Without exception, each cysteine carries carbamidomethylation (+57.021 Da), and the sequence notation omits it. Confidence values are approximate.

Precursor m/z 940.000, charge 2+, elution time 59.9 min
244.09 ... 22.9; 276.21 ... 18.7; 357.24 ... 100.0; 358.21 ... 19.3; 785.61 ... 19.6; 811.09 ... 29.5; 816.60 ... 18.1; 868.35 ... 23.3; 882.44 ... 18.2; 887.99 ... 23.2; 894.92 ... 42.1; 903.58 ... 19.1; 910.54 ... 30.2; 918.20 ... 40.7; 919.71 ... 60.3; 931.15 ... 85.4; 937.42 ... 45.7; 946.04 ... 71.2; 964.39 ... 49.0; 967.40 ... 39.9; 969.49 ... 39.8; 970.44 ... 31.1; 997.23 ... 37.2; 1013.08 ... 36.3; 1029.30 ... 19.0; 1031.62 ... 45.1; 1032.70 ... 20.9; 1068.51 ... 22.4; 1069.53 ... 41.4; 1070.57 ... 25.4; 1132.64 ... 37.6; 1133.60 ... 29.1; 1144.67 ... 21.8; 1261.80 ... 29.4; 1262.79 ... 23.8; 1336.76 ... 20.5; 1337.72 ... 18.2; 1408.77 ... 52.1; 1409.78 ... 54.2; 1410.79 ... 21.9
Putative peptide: IDQIFETGASVDVAAITK at M+1
Probability correct: 90%
Modified residues: none
Theoretical neutral mass: 1876.9782 Da
Observed mass: 1877.985 Da (M+1 peak)
Annotated peaks:
m/z 357.24: b3
m/z 358.21: b3 iso1
m/z 816.60: y8
m/z 903.58: y9
m/z 1031.62: y11
m/z 1032.70: y11 iso1
m/z 1132.64: y12
m/z 1133.60: y12 iso1
m/z 1144.67: b11-NH3
m/z 1261.80: y13
m/z 1262.79: y13 iso1
m/z 1408.77: y14
m/z 1409.78: y14 iso1

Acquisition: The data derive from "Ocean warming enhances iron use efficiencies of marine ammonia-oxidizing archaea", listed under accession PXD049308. The sample comes from Nitrosopumilus maritimus SCM1. Sample conditions: strain: SCM1; material: whole cells; medium: trace metal clean medium with 1 mM ammonia. Peptides were produced with trypsin as the protease. Instrument of acquisition: Orbitrap Fusion. The fragment scans are low resolution (about ±0.5 m/z).